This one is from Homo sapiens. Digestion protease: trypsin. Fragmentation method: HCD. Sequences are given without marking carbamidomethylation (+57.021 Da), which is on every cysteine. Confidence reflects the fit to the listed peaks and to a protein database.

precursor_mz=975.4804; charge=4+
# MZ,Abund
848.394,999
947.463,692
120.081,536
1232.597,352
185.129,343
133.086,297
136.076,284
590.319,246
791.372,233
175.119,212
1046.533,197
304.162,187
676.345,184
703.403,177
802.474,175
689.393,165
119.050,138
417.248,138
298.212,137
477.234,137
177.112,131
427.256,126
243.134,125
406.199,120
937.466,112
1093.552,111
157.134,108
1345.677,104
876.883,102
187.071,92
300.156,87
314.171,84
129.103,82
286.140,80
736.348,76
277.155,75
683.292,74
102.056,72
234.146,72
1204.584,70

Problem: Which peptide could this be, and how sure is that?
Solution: IALEYIVPCLHEVGFCYLDNFLGEVVGDCVLER
Certainty: very strong, 99%

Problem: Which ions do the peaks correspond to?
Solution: [(175.119, "y1"), (304.162, "y2"), (417.248, "y3"), (676.345, "y5"), (791.372, "y6"), (848.394, "y7"), (947.463, "y8"), (1046.533, "y9"), (1232.597, "y11"), (1345.677, "y12"), (185.129, "b2"), (298.212, "b3"), (427.256, "b4"), (590.319, "b5"), (703.403, "b6"), (802.474, "b7"), (157.134, "a2"), (187.071, "internal GE"), (243.134, "internal LE"), (277.155, "internal YI"), (286.140, "internal EVG"), (300.156, "internal LGE"), (314.171, "internal ALE"), (406.199, "internal LEY"), (477.234, "internal ALEY"), (736.348, "internal PCLHEV"), (102.056, "imm(E)"), (120.081, "imm(F)"), (136.076, "imm(Y)")]

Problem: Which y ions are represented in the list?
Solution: y1, y2, y3, y5, y6, y7, y8, y9, y11 and y12.

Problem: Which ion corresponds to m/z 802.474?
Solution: m/z 802.474 is b7: the first 7 residues (IALEYIV), charge 1+.

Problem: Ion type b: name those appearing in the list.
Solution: b2, b3, b4, b5, b6 and b7.